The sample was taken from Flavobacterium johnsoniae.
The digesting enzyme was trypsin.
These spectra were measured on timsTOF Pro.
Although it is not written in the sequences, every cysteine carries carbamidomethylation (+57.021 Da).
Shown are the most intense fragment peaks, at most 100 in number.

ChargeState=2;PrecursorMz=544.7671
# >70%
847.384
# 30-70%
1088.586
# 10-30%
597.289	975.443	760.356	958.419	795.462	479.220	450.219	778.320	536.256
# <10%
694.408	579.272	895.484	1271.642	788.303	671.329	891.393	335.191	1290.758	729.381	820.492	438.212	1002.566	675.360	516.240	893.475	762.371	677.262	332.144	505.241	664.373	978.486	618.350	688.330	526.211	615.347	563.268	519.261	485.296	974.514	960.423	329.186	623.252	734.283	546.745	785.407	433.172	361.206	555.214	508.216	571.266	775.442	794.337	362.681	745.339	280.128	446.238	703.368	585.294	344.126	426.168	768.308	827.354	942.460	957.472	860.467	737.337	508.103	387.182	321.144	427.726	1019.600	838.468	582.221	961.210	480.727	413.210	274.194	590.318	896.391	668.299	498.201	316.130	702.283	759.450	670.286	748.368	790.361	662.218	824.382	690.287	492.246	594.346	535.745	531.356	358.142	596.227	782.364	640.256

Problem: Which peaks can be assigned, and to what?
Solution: b3 at 329.19; y3 at 335.19; internal YFD at 426.17; y4 at 450.22; y8-H2O^2 at 479.22; b4 at 492.25; precursor-NH3^2 at 536.26; y5-H2O at 579.27; y5 at 597.29; y6 at 760.36; y7 at 847.38; y8-NH3 at 958.42; y8 at 975.44

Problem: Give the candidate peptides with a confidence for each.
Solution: IQSYFDSTK
Confidence in the match: 99%